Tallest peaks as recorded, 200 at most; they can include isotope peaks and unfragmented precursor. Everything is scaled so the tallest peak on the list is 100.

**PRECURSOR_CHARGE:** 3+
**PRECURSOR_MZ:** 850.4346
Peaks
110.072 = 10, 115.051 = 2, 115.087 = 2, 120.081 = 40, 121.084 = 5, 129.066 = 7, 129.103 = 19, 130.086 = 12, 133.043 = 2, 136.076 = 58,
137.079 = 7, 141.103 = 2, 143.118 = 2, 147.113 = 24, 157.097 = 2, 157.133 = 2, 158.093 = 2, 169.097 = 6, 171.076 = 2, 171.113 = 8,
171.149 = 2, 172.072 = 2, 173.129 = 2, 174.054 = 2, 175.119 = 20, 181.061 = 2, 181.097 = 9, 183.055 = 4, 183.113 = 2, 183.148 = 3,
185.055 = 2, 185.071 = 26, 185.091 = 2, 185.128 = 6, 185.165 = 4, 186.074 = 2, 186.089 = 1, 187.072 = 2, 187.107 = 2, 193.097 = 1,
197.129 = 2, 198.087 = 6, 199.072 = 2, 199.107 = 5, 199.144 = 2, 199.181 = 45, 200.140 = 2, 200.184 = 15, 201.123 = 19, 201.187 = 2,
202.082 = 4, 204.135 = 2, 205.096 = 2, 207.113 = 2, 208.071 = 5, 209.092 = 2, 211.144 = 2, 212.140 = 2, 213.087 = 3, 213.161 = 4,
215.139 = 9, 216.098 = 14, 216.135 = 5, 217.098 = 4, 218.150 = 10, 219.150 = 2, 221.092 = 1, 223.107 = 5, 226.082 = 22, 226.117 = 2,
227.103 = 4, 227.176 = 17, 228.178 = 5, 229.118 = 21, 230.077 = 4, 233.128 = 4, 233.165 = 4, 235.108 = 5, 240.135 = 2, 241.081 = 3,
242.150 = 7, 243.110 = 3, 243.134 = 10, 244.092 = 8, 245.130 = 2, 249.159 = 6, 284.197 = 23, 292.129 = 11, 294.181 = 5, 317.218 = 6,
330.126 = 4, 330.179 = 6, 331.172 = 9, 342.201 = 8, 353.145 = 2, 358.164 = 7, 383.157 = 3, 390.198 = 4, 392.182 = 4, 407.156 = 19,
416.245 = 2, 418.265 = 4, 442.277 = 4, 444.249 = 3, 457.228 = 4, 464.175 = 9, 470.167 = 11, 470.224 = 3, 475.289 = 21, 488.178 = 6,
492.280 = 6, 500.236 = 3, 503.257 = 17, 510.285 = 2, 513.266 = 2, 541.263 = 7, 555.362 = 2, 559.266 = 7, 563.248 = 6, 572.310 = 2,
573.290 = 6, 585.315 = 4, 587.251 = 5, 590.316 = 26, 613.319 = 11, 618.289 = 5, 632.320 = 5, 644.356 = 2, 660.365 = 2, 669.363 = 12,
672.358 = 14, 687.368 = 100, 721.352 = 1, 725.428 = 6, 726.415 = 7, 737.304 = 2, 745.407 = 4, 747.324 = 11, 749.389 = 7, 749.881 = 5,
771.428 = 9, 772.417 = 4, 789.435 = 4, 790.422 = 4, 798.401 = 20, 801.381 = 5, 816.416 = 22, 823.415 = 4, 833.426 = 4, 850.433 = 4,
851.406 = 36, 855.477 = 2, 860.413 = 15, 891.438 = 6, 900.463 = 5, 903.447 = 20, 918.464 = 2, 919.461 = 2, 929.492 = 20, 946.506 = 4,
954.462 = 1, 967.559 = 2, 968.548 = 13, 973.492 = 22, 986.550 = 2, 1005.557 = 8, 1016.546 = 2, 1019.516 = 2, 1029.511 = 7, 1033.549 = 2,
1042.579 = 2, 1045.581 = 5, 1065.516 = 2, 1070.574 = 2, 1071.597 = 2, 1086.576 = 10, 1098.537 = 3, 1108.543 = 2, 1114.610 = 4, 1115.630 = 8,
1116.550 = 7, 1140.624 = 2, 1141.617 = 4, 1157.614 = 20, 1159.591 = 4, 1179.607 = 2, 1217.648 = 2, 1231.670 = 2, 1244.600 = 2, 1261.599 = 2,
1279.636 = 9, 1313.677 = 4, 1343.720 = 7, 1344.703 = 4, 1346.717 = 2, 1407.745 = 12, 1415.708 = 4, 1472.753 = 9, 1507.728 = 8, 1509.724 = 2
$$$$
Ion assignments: 147.113 is y1 +K; 218.150 is y2 +A; 317.218 is y3 +V; 418.265 is y4 +T; 475.289 is y5 +G; 590.316 is y6 +N(deam); 687.368 is y7 +P; 816.416 is y8 +E; 929.492 is y9 +I; 1042.579 is y10 +L; 1157.614 is y11 +D; 216.135 is b2 +SK; 444.249 is b4 +DI; 573.290 is b5 +E; 672.358 is b6 +V; 771.428 is b7 +V; 900.463 is b8 +E; 1029.511 is b9 +E; 1116.550 is b10 +S; 1507.728 is b13 +YLD; 129.103 is y1-H2O; 130.086 is y1-NH3; 200.140 is y2-H2O; 201.123 is y2-NH3; 572.310 is y6-H2O; 669.363 is y7-H2O; 798.401 is y8-H2O; 199.107 is b2-NH3; 1098.537 is b10-H2O; 1261.599 is b11-H2O; 1108.543 is b20-NH3²⁺; 850.433 is precursor³⁺; 342.201 is internal IEV; 358.164 is internal DIE; 392.182 is internal YLD; 457.228 is internal DIEV; 470.224 is internal PN(deam)GTV; 541.263 is internal PN(deam)GTVA; 136.076 is imm Y; 137.079 is imm Y 13C
Peptide matches:
* SKDIEVVEESYLDLIEPN(deam)GTVAK (confidence 99%)
Elemental formula: C112H181N25O42; Calculated mass: 2548.2796 Da; Precursor error: +0.9 ppm; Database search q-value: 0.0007; Neutral mass: 2548.282 Da

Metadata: The study's record names Spodoptera frugiperda and Trichoplusia ni. Proteolysis was carried out with trypsin. Where isotope peaks gave a fragment's charge, it was converted to its singly charged m/z.